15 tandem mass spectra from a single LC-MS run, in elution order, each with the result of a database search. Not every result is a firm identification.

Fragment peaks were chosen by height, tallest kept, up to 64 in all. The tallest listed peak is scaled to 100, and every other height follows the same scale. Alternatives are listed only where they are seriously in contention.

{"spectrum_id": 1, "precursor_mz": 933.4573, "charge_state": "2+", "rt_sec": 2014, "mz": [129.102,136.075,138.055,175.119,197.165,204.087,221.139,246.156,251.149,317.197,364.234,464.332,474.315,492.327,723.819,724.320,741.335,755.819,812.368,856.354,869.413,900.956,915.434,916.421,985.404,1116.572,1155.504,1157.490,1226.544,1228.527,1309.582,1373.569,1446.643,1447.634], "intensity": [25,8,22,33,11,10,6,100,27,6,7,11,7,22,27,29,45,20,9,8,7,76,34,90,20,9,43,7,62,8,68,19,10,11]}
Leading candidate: KLLHM[+15.9949]AGIEDC[+57.0215]YTAAR isolated at M+1 (99%)
Monoisotopic mass: 1863.8971 Da
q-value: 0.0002
Stretches of unproven order: K1-L2, G7-I8, C11-T13
Ion assignments:
136.075  imm(Y)
175.119  y1
246.156  y2
251.149  internal-LH
317.197  y3
364.234  internal-LLH
464.332  a4
474.315  b4-18
492.327  b4
723.819  y13-64^2
724.320  y13-64^2+i
741.335  y6
755.819  y13^2
812.368  y14^2
856.354  y7
900.956  parent-64^2
985.404  y8
1155.504  y10
1226.544  y11
1309.582  y12-64
1373.569  y12
1446.643  y13-64
1447.634  y13-64+i

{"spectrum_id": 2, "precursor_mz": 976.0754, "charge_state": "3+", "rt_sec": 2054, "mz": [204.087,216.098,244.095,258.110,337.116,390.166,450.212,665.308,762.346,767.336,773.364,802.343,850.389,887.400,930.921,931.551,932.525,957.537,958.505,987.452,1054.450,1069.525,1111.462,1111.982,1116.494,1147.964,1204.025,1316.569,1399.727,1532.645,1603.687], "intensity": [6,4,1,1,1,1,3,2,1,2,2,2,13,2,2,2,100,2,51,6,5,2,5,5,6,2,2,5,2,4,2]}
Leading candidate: SSSQENANSC[+57.0215]SGLASEAEEHGQSQSMGR isolated at M+1 (98%)
Monoisotopic mass: 2924.1897 Da
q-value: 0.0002
Stretches of unproven order: S1-Q4, N6-A7, S9-C10, G12-L13, S15-E16, A17-E18, G21-Q22, S23-Q24, S25-R28
Ion assignments:
244.095  b3-18
390.166  b4
450.212  y4
665.308  y6
802.343  y15^2
850.389  y8
887.400  y17^2
930.921  y18^2
987.452  y9
1054.450  y20^2
1111.462  y21^2
1116.494  y10
1204.025  y23^2
1316.569  y12
1532.645  y14
1603.687  y15

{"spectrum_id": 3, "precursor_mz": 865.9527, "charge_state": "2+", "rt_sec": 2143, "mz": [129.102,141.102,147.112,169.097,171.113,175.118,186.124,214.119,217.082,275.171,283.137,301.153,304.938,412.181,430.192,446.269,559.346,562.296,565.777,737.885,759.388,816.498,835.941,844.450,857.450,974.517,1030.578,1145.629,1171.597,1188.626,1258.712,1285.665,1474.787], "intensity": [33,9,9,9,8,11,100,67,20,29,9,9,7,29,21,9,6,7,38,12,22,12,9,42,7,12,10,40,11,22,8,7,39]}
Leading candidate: NVSEIDVDKEGVK[+43.0058]GAK (60%); alternatively NVSEIDVDK[+43.0058]EGVKGAK (15%)
These differ only in where the modification sits.
Ion assignments (first sequence):
129.102  y1-18
147.112  y1
186.124  a2
214.119  b2
217.082  internal-SE
275.171  y3
283.137  b3-18
301.153  b3
412.181  b4-18
430.192  b4
446.269  y4
759.388  y14^2
857.450  parent-17^2
974.517  y9
1171.597  y11-17
1188.626  y11

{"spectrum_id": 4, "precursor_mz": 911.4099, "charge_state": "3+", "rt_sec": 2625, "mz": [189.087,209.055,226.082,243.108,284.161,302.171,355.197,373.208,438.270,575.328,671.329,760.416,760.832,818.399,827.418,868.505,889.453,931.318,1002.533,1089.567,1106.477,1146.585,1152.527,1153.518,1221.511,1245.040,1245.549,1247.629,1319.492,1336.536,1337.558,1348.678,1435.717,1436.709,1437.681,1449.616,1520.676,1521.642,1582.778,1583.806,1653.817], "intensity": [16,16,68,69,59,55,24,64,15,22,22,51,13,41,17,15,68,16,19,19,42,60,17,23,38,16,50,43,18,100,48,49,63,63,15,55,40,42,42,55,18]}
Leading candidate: NQGQC[+57.0215]GSC[+57.0215]WAFSTTGSIEGQHYKK isolated at M+1 (98%)
Monoisotopic mass: 2730.1915 Da
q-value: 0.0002
Stretches of unproven order: N1-Q2, G3-W9, G19-Q20, Y22-K24
Ion assignments:
189.087  internal-ST
226.082  b2-17
243.108  b2
438.270  y3
575.328  y4
760.416  y6
818.399  y15-18^2
827.418  y15^2
889.453  y7
1002.533  y8
1089.567  y9
1146.585  y10
1245.040  y22^2
1245.549  y22^2+i
1247.629  y11
1348.678  y12
1435.717  y13
1436.709  y13+i
1582.778  y14
1653.817  y15

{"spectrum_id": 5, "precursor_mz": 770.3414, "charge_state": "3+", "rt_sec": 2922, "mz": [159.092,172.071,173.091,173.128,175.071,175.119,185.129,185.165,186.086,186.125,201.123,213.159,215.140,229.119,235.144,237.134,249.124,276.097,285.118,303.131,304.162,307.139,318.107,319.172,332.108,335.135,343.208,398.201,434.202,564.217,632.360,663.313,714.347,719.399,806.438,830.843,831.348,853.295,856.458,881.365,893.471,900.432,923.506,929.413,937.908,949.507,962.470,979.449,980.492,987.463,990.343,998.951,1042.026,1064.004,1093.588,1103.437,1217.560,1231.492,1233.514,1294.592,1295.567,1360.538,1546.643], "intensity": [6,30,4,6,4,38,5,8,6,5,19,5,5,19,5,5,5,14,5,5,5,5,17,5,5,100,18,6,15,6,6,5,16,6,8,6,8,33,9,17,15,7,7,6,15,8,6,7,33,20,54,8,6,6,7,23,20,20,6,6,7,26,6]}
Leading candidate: NGYVLTNSVEQLHC[+57.0215]ENC[+57.0215]DR isolated at M+1 (99%)
Monoisotopic mass: 2307.0008 Da
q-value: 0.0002
Stretches of unproven order: N1-G2, S8-V9, C14-E15, N16-D18
Ion assignments:
172.071  b2
175.119  y1
185.165  internal-VL-28
201.123  internal-VE-28
213.159  internal-VL
215.140  internal-LT
229.119  internal-VE
285.118  internal-TNS-18
303.131  internal-TNS
307.139  a3
318.107  b3-17
335.135  b3
434.202  b4
564.217  y4
830.843  y13^2
831.348  y13^2+i
853.295  y6
881.365  y14^2
937.908  y15^2
990.343  y7
1103.437  y8
1231.492  y9
1360.538  y10
1546.643  y12

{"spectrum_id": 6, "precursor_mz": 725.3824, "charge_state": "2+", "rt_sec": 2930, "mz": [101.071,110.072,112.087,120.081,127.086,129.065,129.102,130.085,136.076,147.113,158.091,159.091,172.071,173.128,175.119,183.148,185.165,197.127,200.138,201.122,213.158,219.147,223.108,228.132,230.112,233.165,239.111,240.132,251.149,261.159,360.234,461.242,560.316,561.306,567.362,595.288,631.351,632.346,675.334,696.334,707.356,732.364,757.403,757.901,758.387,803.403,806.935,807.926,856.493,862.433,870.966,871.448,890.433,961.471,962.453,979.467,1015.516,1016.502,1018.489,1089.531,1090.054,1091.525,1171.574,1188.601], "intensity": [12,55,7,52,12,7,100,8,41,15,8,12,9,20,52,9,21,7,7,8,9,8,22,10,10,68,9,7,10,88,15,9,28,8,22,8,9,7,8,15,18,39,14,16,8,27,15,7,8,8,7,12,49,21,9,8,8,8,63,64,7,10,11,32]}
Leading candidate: LFVAGASAGDVTQGR isolated at M+1 (99%)
Monoisotopic mass: 1447.7419 Da
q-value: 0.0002
Stretches of unproven order: L1-F2, G9-D10, T12-G14
Ion assignments:
101.071  imm(Q)
112.087  imm(R-17)
120.081  imm(F)
129.065  internal-AG
158.091  y1-17
173.128  internal-VT-28
175.119  y1
201.122  internal-VT
228.132  internal-VAG
230.112  internal-TQ
233.165  a2
261.159  b2
461.242  y4
560.316  y5
732.364  y7
803.403  y8
890.433  y9
961.471  y10
1018.489  y11
1089.531  y12
1171.574  y13-17
1188.601  y13

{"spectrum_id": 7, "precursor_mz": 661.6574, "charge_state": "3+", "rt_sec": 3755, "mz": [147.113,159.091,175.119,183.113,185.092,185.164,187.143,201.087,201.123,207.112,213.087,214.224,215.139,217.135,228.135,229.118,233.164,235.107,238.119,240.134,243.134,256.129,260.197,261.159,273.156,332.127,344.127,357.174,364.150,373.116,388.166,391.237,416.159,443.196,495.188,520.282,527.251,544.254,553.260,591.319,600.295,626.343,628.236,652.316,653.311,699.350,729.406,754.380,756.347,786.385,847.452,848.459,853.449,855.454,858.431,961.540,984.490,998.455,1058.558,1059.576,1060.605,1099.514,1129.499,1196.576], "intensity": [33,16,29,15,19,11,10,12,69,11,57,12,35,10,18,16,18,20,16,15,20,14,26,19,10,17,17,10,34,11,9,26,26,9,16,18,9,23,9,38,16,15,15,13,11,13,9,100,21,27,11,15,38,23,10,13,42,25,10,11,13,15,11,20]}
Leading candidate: LEKPSAC[+57.0215]PDMVYAEMLK isolated at M+1 (99%)
Monoisotopic mass: 1980.9359 Da
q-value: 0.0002
Stretches of unproven order: L1-E2, K3-A6
Ion assignments:
147.113  y1
215.139  a2
238.119  internal-PSA-18
243.134  b2
256.129  internal-PSA
260.197  y2
332.127  internal-AEM
344.127  internal-PDM
364.150  internal-YAE
373.116  internal-C[+57.0215]PD
391.237  y3
416.159  internal-PSAC[+57.0215]
443.196  internal-PDMV
495.188  internal-YAEM
520.282  y4
591.319  y5
626.343  b6
628.236  internal-PSAC[+57.0215]PD
754.380  y6
786.385  b7
853.449  y7
984.490  y8
998.455  b9
1099.514  y9
1129.499  b10
1196.576  y10

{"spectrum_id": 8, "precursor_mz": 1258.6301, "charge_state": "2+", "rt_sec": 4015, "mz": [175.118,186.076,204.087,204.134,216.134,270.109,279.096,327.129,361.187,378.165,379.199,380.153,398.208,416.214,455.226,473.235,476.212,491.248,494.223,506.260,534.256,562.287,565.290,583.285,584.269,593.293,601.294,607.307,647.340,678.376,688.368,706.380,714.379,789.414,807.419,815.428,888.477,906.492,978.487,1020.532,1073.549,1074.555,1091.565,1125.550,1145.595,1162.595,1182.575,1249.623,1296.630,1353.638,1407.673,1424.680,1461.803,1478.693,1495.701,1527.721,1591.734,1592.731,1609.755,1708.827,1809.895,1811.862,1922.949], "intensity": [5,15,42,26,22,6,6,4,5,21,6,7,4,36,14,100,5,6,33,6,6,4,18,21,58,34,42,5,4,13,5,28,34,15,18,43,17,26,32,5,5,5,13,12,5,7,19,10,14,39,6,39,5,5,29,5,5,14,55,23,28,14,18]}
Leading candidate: SKYDVLTVNAAGNGFYTIQGPDGK isolated at M+1 (99%)
Monoisotopic mass: 2514.2391 Da
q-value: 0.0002
Stretches of unproven order: S1-K2, P21-D22, G23-K24
Ion assignments:
204.134  y2
216.134  b2
270.109  internal-GPD
279.096  internal-YD
327.129  internal-GPDG
361.187  b3-18
378.165  internal-YDV
379.199  b3
398.208  y4-18
416.214  y4
455.226  y5-18
473.235  y5
476.212  b4-18
491.248  internal-YDVL
494.223  b4
506.260  internal-KYDV
583.285  y6-18
584.269  y6-17
593.293  b5
601.294  y6
678.376  a6
688.368  b6-18
706.380  b6
714.379  y7
789.414  b7-18
807.419  b7
815.428  y8
888.477  b8-18
906.492  b8
978.487  y9
1020.532  b9
1073.549  b10-18
1074.555  b10-17
1091.565  b10
1125.550  y10
1145.595  b11-17
1162.595  b11
1182.575  y11
1249.623  parent-17^2
1296.630  y12
1353.638  y13
1407.673  y14-17
1424.680  y14
1478.693  y15-17
1495.701  y15
1591.734  y16-18
1592.731  y16-17
1609.755  y16
1708.827  y17
1809.895  y18
1922.949  y19

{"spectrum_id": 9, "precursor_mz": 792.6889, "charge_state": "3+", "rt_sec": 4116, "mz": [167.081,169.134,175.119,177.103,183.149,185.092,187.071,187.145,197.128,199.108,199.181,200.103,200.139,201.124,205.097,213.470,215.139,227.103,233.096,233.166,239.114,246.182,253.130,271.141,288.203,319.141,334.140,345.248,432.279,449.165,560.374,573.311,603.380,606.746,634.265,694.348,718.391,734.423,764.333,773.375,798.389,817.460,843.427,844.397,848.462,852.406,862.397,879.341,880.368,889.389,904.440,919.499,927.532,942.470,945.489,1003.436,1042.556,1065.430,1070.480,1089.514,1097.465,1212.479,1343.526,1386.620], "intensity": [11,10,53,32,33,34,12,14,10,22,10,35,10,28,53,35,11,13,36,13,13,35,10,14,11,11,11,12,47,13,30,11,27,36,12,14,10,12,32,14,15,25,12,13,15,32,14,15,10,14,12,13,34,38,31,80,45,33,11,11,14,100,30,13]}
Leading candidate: FGEDAERYEDMANNMK[+43.0058]SVVK (90%)
Monoisotopic mass: 2375.0522 Da
Mass error: -3.1 ppm
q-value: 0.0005
Stretches of unproven order: F1-G2, A5-E9, A12-N13, V19-K20
Ion assignments:
177.103  a2
205.097  b2
246.182  y2
334.140  b3
345.248  y3
432.279  y4
449.165  b4
603.380  y5
606.746  b10^2
734.423  y6
848.462  y7
945.489  y8-17
1097.465  b9
1212.479  b10
1343.526  b11

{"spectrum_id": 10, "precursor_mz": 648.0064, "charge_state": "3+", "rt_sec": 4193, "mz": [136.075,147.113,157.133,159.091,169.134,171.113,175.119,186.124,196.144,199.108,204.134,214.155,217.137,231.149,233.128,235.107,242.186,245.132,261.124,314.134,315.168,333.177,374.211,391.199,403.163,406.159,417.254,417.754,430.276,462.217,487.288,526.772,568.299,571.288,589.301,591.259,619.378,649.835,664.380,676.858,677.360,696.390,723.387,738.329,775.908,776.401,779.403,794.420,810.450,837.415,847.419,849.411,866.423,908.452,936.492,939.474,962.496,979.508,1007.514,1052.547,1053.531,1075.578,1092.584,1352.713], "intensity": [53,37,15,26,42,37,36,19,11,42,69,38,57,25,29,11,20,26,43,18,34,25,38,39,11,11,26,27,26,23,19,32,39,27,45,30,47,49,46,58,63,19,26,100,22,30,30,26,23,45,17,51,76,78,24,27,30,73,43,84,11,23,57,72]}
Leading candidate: KFDPTPYLLKFEEEGK isolated at M+1 (99%)
Monoisotopic mass: 1939.9931 Da
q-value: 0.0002
Stretches of unproven order: K1-D3, P4-T5, P6-Y7
Ion assignments:
136.075  imm(Y)
147.113  y1
171.113  internal-PT-28
186.124  y2-18
199.108  internal-PT
204.134  y2
233.128  internal-PY-28
242.186  internal-LK
261.124  internal-PY
314.134  internal-DPT
315.168  y3-18
333.177  y3
391.199  b3
406.159  internal-FEE
462.217  y4
487.288  internal-PYLL
571.288  b5-18
589.301  b5
591.259  y5
676.858  y11^2
677.360  y11^2+i
738.329  y6
775.908  y13^2
849.411  b7
866.423  y7
962.496  b8
979.508  y8
1075.578  b9
1092.584  y9
1352.713  y11

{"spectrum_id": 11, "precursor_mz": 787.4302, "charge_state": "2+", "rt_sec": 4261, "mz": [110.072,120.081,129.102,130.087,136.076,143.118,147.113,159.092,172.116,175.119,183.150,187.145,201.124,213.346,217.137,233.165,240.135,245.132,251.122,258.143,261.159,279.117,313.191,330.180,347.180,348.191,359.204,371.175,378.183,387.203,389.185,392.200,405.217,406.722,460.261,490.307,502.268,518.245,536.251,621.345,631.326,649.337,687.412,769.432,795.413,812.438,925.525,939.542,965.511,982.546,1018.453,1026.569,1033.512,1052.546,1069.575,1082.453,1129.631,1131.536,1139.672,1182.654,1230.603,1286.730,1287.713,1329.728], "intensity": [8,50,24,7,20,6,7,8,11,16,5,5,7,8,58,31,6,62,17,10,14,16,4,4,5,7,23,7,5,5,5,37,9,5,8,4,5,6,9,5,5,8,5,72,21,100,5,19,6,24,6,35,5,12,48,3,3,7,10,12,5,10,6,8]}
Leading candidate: MIFISGIPNAK[+43.0058]PSR (90%)
Monoisotopic mass: 1572.8446 Da
Mass error: +0.8 ppm
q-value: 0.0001
Stretches of unproven order: M1-I2, P8-K11, P12-S13
Ion assignments:
120.081  imm(F)
175.119  y1
201.124  internal-IS
217.137  a2
233.165  internal-IF-28
240.135  internal-ISG-18
245.132  b2
258.143  internal-ISG
261.159  internal-IF
330.180  internal-FIS-18
348.191  internal-FIS
359.204  y3
392.200  b3
405.217  internal-FISG
406.722  y7^2
621.345  a6
631.326  b6-18
649.337  b6
795.413  y7-17
812.438  y7
925.525  y8
965.511  y9-17
982.546  y9
1052.546  y10-17
1069.575  y10
1182.654  y11
1329.728  y12

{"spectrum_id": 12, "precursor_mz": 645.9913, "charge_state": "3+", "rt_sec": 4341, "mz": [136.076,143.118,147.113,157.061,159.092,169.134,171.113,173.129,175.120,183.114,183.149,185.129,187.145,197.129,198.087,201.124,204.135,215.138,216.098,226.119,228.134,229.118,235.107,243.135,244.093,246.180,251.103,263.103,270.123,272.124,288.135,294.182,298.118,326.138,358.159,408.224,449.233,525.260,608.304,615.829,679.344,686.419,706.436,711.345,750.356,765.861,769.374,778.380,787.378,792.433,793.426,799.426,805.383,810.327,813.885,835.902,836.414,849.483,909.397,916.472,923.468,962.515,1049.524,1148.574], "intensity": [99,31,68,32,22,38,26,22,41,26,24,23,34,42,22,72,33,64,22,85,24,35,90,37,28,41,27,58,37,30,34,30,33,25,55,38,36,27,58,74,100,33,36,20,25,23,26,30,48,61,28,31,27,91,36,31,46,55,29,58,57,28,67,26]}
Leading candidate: IEDLSQTPQMLAAENFK isolated at M+1 (99%)
Monoisotopic mass: 1933.9455 Da
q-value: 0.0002
Stretches of unproven order: I1-E2, L4-T7, P8-Q9, A13-E14
Ion assignments:
147.113  y1
215.138  a2
243.135  b2
272.124  internal-AAE
294.182  y2
358.159  b3
408.224  y3
608.304  y5
679.344  y6
769.374  b7-18
787.378  b7
792.433  y7
923.468  y8
1148.574  y10

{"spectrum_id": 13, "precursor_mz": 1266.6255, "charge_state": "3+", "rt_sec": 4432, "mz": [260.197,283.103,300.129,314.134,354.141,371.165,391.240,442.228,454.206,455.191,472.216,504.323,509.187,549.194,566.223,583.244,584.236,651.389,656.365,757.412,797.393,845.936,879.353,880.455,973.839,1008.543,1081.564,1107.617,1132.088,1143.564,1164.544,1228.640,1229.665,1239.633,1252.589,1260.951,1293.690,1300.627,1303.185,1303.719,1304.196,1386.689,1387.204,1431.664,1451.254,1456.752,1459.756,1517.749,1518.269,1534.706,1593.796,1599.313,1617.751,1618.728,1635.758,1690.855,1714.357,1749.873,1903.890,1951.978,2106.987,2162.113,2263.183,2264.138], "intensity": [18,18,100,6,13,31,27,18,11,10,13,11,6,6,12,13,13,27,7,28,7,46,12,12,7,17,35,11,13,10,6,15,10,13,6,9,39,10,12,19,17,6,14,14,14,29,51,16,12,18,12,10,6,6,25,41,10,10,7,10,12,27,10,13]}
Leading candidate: NNAATEYDPTDKTITPLGGFPHYGEVKNDFLMIK isolated at M+1 (99%)
Monoisotopic mass: 3795.8454 Da
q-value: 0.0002
Stretches of unproven order: N1-A3, E6-D8, P9-D11, K12-I14, P16-L17, G18-F20, G24-E25, N28-D29, I33-K34
Ion assignments:
260.197  y2
283.103  b3-17
300.129  b3
314.134  internal-DPT
354.141  b4-17
371.165  b4
391.240  y3
442.228  internal-PTDK
454.206  b5-18
455.191  b5-17
472.216  b5
504.323  y4
509.187  internal-TEYD
583.244  b6-18
584.236  b6-17
651.389  y5
656.365  internal-PTDKTI
797.393  y13^2
845.936  y14^2
879.353  b8
880.455  y7
1008.543  y8
1081.564  y19^2
1107.617  y9
1132.088  y20^2
1252.589  b23^2
1293.690  y11
1303.185  y23^2
1451.254  y26-17^2
1456.752  y12
1459.756  y26^2
1534.706  b14
1593.796  y13
1617.751  b15-18
1618.728  b15-17
1635.758  b15
1690.855  y14
1951.978  y17
2106.987  b20
2162.113  y19
2263.183  y20

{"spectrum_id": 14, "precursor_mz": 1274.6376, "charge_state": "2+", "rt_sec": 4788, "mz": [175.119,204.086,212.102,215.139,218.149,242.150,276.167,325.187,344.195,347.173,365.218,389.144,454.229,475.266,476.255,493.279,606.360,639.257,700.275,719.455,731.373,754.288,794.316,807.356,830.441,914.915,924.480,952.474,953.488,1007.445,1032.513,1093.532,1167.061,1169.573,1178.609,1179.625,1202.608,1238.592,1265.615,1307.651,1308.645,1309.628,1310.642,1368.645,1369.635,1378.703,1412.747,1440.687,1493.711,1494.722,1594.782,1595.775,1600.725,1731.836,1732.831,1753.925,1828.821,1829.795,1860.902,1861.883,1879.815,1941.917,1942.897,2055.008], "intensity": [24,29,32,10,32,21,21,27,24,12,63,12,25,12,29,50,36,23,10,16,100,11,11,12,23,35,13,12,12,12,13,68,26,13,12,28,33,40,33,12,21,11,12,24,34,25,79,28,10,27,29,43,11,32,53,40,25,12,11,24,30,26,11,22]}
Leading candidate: LTFPN[+0.9840]LEHTDAEAC[+57.0215]VELLQFAK isolated at M+1 (85%)
Monoisotopic mass: 2546.2363 Da
Stretches of unproven order: L1-T2, P4-L6, V15-E16, A21-K22
Ion assignments:
215.139  b2
218.149  y2
242.150  internal-LQ
344.195  b3-18
347.173  internal-QFA
365.218  y3
475.266  y4-18
476.255  y4-17
493.279  y4
606.360  y5
719.455  y6
914.915  b16^2
953.488  b8
1093.532  y19^2
1167.061  y20^2
1178.609  y10
1265.615  parent-17^2
1307.651  y11
1308.645  y11+i
1369.635  b12
1378.703  y12
1440.687  b13
1493.711  y13
1494.722  y13+i
1594.782  y14
1595.775  y14+i
1600.725  b14
1731.836  y15
1732.831  y15+i
1828.821  b16
1860.902  y16
1941.917  b17
2055.008  b18

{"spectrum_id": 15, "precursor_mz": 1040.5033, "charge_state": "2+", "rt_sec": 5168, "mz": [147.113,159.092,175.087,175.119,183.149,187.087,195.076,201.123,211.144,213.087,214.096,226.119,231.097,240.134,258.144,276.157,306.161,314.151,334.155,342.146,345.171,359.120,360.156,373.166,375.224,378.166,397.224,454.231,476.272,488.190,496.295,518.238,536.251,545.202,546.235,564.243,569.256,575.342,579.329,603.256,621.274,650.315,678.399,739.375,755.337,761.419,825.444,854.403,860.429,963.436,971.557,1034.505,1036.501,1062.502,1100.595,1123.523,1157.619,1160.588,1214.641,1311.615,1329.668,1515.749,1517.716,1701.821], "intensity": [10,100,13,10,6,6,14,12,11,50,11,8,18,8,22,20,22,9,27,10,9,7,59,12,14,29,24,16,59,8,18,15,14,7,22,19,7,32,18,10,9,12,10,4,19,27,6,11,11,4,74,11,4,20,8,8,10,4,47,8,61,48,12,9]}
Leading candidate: ETFWWDGGEPLWVTVEK isolated at M+1 (99%)
Monoisotopic mass: 2077.9785 Da
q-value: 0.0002
Stretches of unproven order: E1-T2, P10-L11
Ion assignments:
147.113  y1
159.092  imm(W)
183.149  internal-PL-28
201.123  internal-VT
211.144  internal-PL
213.087  b2-18
231.097  b2
258.144  y2-18
276.157  y2
306.161  internal-FW-28
334.155  internal-FW
345.171  internal-WW-28
359.120  internal-DGGE
360.156  b3-18
373.166  internal-WW
375.224  y3
378.166  b3
397.224  internal-PLW
476.272  y4
488.190  internal-WWD
496.295  internal-PLWV
536.251  a4
546.235  b4-18
564.243  b4
575.342  y5
761.419  y6
971.557  y8
1100.595  y9
1157.619  y10
1214.641  y11
1329.668  y12
1515.749  y13
1701.821  y14

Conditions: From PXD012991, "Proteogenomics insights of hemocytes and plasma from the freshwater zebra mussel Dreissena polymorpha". The sample under study is from Dreissena polymorpha. Digestion of the proteins employed trypsin. Data acquired on Q Exactive.